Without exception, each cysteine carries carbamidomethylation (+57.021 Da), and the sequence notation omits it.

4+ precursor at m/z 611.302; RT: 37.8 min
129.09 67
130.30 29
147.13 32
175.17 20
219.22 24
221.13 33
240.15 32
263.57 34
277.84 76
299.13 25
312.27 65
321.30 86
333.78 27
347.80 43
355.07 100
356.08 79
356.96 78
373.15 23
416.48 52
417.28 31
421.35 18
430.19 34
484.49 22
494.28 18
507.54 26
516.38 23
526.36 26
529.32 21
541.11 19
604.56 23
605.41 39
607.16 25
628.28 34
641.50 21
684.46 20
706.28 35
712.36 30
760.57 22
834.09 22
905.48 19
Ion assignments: [(147.13, "y1 +K"), (494.28, "y4 +FAE"), (706.28, "y13^2+"), (277.84, "b4^2+"), (641.50, "b5 +S"), (321.30, "b5^2+"), (712.36, "b6 +A"), (430.19, "b7^2+ +F"), (516.38, "b9^2+ +AT"), (526.36, "a4"), (684.46, "a6"), (129.09, "a1 or y1-H2O"), (607.16, "parent-H2O^4+")]
Candidates, best first:
#1 RLFHSAFATADQKEGM[Oxidation]AAFAEK, probability 0.90
Modifications: oxidation on M16
Calculated mass: 2441.1798 Da
Bond coverage: 7 of 21
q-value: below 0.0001
Taxon: Mycolicibacterium smegmatis
Precursor neutral mass: 2441.179 Da
Residues whose order the peaks leave open: R1-H4, A8-T9, A10-A18, F19-E21

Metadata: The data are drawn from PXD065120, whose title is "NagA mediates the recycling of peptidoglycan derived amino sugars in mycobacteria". The sample comes from Mycolicibacterium smegmatis. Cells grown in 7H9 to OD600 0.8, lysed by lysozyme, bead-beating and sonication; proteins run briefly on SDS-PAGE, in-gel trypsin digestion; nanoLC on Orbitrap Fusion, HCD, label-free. Conditions of this sample: material: whole cells; medium: Middlebrook 7H9; time: mid-exponential phase (OD600 0.8); genotype: nagA deletion mutant. Proteins were subjected to digestion with trypsin. Recorded on Orbitrap Fusion. Fragment m/z values are accurate only to about 0.5.